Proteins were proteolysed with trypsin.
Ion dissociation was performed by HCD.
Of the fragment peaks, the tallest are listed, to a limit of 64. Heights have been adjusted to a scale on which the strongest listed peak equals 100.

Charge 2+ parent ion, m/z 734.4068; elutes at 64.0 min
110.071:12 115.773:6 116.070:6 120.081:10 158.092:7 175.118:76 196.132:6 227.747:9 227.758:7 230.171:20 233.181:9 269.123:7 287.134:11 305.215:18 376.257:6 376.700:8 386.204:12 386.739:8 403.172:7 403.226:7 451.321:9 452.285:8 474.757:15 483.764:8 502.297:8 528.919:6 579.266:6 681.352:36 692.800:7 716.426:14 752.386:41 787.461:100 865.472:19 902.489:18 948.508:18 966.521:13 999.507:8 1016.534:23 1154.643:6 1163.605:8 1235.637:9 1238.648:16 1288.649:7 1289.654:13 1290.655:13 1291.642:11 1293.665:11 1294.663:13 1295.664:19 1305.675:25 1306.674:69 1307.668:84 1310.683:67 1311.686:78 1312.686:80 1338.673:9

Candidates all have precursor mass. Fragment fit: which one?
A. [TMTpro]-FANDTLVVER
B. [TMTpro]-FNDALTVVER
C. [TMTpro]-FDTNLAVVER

B fits best. The counts of b and y ions that match are 8 for A, 12 for B and 6 for C.

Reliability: 99%
Labelled peaks:
ion	m/z
immonium F	120.081
y1-NH3	158.092
y1	175.118
y2-NH3	287.134
whole tag	305.215
y3-NH3	386.204
y3	403.226
b1	452.285
y4	502.297
b3	681.352
y6	716.426
b4	752.386
y7	787.461
b5	865.472
y8	902.489
b6-H2O	948.508
b6	966.521
y9-NH3	999.507
y9	1016.534